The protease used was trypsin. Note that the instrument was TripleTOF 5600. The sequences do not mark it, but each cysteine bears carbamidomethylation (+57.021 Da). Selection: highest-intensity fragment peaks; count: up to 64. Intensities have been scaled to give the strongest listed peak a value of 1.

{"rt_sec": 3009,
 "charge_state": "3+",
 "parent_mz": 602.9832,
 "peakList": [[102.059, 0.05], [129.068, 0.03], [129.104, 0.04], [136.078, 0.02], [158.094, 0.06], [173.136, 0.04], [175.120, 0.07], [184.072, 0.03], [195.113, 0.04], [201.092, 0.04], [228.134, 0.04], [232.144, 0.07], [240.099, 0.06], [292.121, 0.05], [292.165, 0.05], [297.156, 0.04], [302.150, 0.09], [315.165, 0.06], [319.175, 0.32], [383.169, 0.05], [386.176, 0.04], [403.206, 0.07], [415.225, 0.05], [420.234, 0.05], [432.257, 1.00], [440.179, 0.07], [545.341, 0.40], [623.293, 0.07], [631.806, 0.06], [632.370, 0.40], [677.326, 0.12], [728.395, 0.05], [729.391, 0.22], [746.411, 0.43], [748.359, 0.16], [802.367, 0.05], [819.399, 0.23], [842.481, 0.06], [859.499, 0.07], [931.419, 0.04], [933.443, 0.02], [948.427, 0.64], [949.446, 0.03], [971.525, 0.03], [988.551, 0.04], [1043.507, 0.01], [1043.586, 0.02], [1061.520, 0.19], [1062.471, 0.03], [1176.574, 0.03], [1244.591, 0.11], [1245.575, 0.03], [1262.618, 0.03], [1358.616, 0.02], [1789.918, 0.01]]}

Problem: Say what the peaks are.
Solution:
- 432.257: y4
- 948.427: b8
- 746.411: y7
- 545.341: y5
- 632.370: y6
- 319.175: y3
- 819.399: b7
- 729.391: y7-17
- 1061.520: b9
- 748.359: b6
- 677.326: b5
- 1244.591: b11-18
- 302.150: y3-17
- 623.293: b11-17^2
- 859.499: y8
- 175.120: y1
- 232.144: y2
- 158.094: y1-17
- 631.806: b11^2
- 842.481: y8-17
- 315.165: int. LNS
- 728.395: y7-18
- 415.225: y4-17
- 802.367: b7-17
- 292.165: b2
- 931.419: b8-17
- 297.156: int. LNS-18
- 988.551: y9
- 228.134: int. LN
- 1262.618: b11
- 971.525: y9-17
- 1245.575: b11-17
- 136.078: imm. Y
- 1043.507: b9-18

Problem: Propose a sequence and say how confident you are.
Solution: KYQQEAAELNSIISGR
Estimated probability: 99%